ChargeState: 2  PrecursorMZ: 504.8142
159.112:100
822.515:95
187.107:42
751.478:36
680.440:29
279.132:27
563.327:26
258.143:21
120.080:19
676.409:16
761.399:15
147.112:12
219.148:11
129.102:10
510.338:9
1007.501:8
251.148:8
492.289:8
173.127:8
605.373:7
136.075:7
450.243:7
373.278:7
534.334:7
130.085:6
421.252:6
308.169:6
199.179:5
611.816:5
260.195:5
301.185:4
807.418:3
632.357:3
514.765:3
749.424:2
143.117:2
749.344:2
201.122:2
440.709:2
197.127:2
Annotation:
129.102	y1-H2O
130.085	y1-NH3
147.112	y1
159.112	a2
187.107	b2
251.148	internal LH
258.143	b3
260.195	y2
308.169	internal GLH
373.278	y3
421.252	internal GLHL
510.338	y4
680.440	y6
749.424	b8
751.478	y7
822.515	y8
Putative peptide: SVAAGLHLIK
Match confidence: secure
Alternative assignments: none
Mods: none | Formula: C46H81N13O12 | Monoisotopic mass: 1007.6128 Da | Bond coverage: 7 of 9 | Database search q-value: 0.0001 | Precursor neutral mass: 1007.614 Da

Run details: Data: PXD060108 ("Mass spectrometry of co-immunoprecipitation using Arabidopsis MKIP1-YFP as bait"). Sample from Arabidopsis thaliana. Experimental condition: strain: Col-0; extract: anti-YFP co-immunoprecipitate. Proteolytic enzyme: trypsin. Data were collected on Q Exactive. These are deconvoluted peaks, so an ion of higher charge, the precursor included, can appear at its 1+ m/z.